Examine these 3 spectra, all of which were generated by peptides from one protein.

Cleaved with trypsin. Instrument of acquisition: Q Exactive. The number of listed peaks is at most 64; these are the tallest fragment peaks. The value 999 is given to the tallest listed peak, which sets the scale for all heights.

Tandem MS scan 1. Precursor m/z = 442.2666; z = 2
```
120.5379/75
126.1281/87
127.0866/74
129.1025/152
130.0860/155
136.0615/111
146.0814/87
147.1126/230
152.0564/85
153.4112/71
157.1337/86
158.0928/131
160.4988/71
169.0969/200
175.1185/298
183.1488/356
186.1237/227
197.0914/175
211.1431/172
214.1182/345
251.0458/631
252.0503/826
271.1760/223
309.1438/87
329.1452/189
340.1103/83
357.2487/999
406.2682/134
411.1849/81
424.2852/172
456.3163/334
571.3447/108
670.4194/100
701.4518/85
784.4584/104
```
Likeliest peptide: VNVDVPIK - 0.99
What each peak is:
```
120.5379/75 = ?
126.1281/87 = ?
127.0866/74 = ?
129.1025/152 = y1-H2O
130.0860/155 = y1-NH3
136.0615/111 = ?
146.0814/87 = ?
147.1126/230 = y1
152.0564/85 = ?
153.4112/71 = ?
157.1337/86 = ?
158.0928/131 = ?
160.4988/71 = ?
169.0969/200 = ?
175.1185/298 = ?
183.1488/356 = ?
186.1237/227 = a2
197.0914/175 = b2-NH3
211.1431/172 = ?
214.1182/345 = b2
251.0458/631 = ?
252.0503/826 = ?
271.1760/223 = ?
309.1438/87 = ?
329.1452/189 = int(NVD)
340.1103/83 = ?
357.2487/999 = y3
406.2682/134 = ?
411.1849/81 = b4-NH3
424.2852/172 = ?
456.3163/334 = y4
571.3447/108 = y5
670.4194/100 = ?
701.4518/85 = ?
784.4584/104 = y7
```

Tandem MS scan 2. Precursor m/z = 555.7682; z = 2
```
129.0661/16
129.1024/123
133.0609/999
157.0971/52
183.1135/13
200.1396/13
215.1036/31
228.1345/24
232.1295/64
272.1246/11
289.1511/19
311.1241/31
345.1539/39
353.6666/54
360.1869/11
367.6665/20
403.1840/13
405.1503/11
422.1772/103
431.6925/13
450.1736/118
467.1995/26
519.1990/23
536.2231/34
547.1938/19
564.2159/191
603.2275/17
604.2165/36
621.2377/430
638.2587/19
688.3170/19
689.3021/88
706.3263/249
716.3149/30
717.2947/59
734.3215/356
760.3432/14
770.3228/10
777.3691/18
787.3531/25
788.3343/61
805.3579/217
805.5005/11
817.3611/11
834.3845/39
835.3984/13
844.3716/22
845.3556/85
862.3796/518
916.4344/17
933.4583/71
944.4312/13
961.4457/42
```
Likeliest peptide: QSNHNGLAGVN - 0.99
What each peak is:
```
129.0661/16 = int(AG)
129.1024/123 = int(GV-CO)
133.0609/999 = y1
157.0971/52 = int(GV)
183.1135/13 = ?
200.1396/13 = ?
215.1036/31 = y2-NH3
228.1345/24 = int(AGV)
232.1295/64 = y2
272.1246/11 = y3-NH3
289.1511/19 = y3
311.1241/31 = b6-NH3(2+)
345.1539/39 = ?
353.6666/54 = ?
360.1869/11 = y4
367.6665/20 = b7-NH3(2+)
403.1840/13 = b8-NH3(2+)
405.1503/11 = ?
422.1772/103 = ?
431.6925/13 = b9-NH3(2+)
450.1736/118 = b4-NH3
467.1995/26 = b4
519.1990/23 = ?
536.2231/34 = ?
547.1938/19 = ?
564.2159/191 = b5-NH3
603.2275/17 = ?
604.2165/36 = ?
621.2377/430 = b6-NH3
638.2587/19 = b6
688.3170/19 = ?
689.3021/88 = ?
706.3263/249 = ?
716.3149/30 = ?
717.2947/59 = ?
734.3215/356 = b7-NH3
760.3432/14 = ?
770.3228/10 = ?
777.3691/18 = ?
787.3531/25 = ?
788.3343/61 = ?
805.3579/217 = b8-NH3
805.5005/11 = ?
817.3611/11 = ?
834.3845/39 = ?
835.3984/13 = ?
844.3716/22 = ?
845.3556/85 = ?
862.3796/518 = b9-NH3
916.4344/17 = ?
933.4583/71 = ?
944.4312/13 = ?
961.4457/42 = b10-NH3
```

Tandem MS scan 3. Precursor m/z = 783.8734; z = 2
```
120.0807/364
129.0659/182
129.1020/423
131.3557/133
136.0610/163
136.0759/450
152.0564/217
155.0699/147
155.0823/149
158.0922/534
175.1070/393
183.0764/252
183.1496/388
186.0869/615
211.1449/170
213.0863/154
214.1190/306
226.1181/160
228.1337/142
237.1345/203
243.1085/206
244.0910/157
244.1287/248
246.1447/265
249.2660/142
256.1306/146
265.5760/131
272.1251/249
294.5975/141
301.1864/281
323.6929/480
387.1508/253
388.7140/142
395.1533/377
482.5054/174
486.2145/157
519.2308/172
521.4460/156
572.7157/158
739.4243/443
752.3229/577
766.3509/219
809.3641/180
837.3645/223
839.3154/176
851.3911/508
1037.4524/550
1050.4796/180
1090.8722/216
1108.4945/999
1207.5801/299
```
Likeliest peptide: DGVDVEHVADAVNAGV - 0.99
What each peak is:
```
120.0807/364 = ?
129.0659/182 = ?
129.1020/423 = ?
131.3557/133 = ?
136.0610/163 = ?
136.0759/450 = ?
152.0564/217 = ?
155.0699/147 = ?
155.0823/149 = ?
158.0922/534 = ?
175.1070/393 = y2
183.0764/252 = ?
183.1496/388 = ?
186.0869/615 = ?
211.1449/170 = ?
213.0863/154 = ?
214.1190/306 = ?
226.1181/160 = ?
228.1337/142 = y3-H2O
237.1345/203 = ?
243.1085/206 = int(NAG)
244.0910/157 = ?
244.1287/248 = a3
246.1447/265 = y3
249.2660/142 = ?
256.1306/146 = ?
265.5760/131 = ?
272.1251/249 = b3
294.5975/141 = ?
301.1864/281 = ?
323.6929/480 = ?
387.1508/253 = b4
388.7140/142 = ?
395.1533/377 = ?
482.5054/174 = ?
486.2145/157 = b5
519.2308/172 = b10(2+)
521.4460/156 = ?
572.7157/158 = ?
739.4243/443 = ?
752.3229/577 = b7
766.3509/219 = ?
809.3641/180 = ?
837.3645/223 = ?
839.3154/176 = ?
851.3911/508 = b8
1037.4524/550 = b10
1050.4796/180 = ?
1090.8722/216 = ?
1108.4945/999 = b11
1207.5801/299 = ?
```

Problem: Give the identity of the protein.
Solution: Uncharacterized protein (AFUA_4G09310, Q4WPH8, Aspergillus fumigatus).

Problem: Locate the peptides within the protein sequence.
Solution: QSNHNGLAGVN (157-167), VNVDVPIK (175-182), DGVDVEHVADAVNAGV (197-212).

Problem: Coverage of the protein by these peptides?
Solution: They cover 35 of 224 residues (16%).